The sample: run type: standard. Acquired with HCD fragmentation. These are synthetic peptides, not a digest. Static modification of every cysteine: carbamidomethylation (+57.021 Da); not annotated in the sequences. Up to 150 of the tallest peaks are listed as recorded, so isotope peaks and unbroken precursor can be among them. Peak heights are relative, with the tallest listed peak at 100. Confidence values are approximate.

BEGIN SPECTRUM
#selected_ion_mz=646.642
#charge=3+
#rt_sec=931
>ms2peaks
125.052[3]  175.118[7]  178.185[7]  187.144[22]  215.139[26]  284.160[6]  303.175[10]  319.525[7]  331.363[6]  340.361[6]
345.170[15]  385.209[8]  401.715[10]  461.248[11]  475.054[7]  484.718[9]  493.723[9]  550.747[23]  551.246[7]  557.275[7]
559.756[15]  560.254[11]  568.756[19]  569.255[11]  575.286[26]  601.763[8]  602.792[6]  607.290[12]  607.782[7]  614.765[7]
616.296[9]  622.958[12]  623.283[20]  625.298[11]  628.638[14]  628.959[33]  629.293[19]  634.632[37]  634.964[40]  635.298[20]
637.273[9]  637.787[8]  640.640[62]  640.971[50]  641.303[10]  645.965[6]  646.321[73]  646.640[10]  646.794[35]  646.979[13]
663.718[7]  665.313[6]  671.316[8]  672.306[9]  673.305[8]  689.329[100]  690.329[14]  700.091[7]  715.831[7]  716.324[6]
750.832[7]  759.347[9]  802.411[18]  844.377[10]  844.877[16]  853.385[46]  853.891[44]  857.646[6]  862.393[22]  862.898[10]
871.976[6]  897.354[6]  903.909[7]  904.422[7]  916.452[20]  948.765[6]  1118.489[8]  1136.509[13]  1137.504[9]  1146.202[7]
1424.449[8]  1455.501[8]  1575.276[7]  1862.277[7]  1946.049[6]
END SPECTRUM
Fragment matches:
* 689.329 = y6
* 640.640 = prec-H2O+++
* 640.971 = prec-H2O+++ isotope
* 853.385 = y16-H2O++
* 853.891 = y16-H2O++ isotope
* 575.286 = y5
* 215.139 = b2
* 862.393 = y16++
* 187.144 = a2
* 916.452 = y8
* 802.411 = y7
* 345.170 = y6++
* 690.329 = y6 isotope
* 1136.509 = b11
* 646.979 = prec+++ isotope
* 461.248 = y4
* 641.303 = prec-H2O+++ 2nd isotope
* 646.640 = prec+++
* 862.898 = y16++ isotope
* 401.715 = y7++
* 303.175 = y2
* 759.347 = y14-H2O++
* 672.306 = y6-NH3
* 1137.504 = b11 isotope
* 671.316 = y6-H2O
* 385.209 = b4-H2O
* 1118.489 = b11-H2O
* 673.305 = y6-NH3 isotope
* 904.422 = y17-NH3++
* 557.275 = y5-H2O
* 175.118 = y1
* 903.909 = y17-H2O++
* 715.831 = y13-H2O++
* 665.313 = y12-H2O++
* 284.160 = b3-H2O
* 716.324 = y13-NH3++
Top hit: LTSTSTSDTQNINNSAQR
Chance of being right: 90%
Runners-up: none
Calculated mass: 1936.9086 Da
Observed mass: 1936.904 Da